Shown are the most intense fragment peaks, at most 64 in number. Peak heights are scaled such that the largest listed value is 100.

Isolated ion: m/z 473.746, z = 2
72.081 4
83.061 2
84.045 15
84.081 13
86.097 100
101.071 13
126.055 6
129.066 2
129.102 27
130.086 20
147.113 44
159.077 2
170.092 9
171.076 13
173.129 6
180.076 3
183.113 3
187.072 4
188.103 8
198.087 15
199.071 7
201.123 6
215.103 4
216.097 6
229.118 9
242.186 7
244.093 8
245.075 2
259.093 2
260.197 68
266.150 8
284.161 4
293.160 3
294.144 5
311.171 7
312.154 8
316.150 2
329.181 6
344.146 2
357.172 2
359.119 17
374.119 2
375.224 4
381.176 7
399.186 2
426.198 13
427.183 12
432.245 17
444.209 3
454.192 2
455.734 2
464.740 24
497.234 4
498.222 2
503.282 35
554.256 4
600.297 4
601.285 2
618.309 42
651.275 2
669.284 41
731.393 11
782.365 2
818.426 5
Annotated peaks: 147.113 is y1, 260.197 is y2, 375.224 is y3, 432.245 is y4, 503.282 is y5, 618.309 is y6, 731.393 is y7, 818.426 is y8, 216.097 is b2, 329.181 is b3, 444.209 is b4, 129.102 is y1-H2O, 130.086 is y1-NH3, 242.186 is y2-H2O, 600.297 is y6-H2O, 601.285 is y6-NH3, 198.087 is b2-H2O, 199.071 is b2-NH3, 311.171 is b3-H2O, 312.154 is b3-NH3, 426.198 is b4-H2O, 427.183 is b4-NH3, 497.234 is b5-H2O, 498.222 is b5-NH3, 554.256 is b6-H2O, 669.284 is b7-H2O, 782.365 is b8-H2O, 101.071 is a1, 188.103 is a2, 464.740 is prec-H2O²⁺, 129.066 is internal AG, 159.077 is internal DA-CO, 173.129 is internal SL-CO, 183.113 is internal SL-H2O, 187.072 is internal DA, 201.123 is internal SL, 229.118 is internal LD, 244.093 is internal DAG, 316.150 is internal SLD, 359.119 is internal DAGD, 84.045 is imm(Q-NH3), 84.081 is imm(K-NH3), 86.097 is imm(L/I)
Proposed sequence: QSLDAGDIK
P(correct): 99%
Modifications: none
Molecular formula: C39H67N11O16
Source protein: Putative RagA protein (PBR_0001, D8DXH1)
Residues: 702-710
Observed mass: 945.477 Da
Stretches of unproven order: none

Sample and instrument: Biological source: Segatella baroniae B14. The digest was prepared with trypsin. MS2 spectra: HCD, acquired on Q Exactive HF.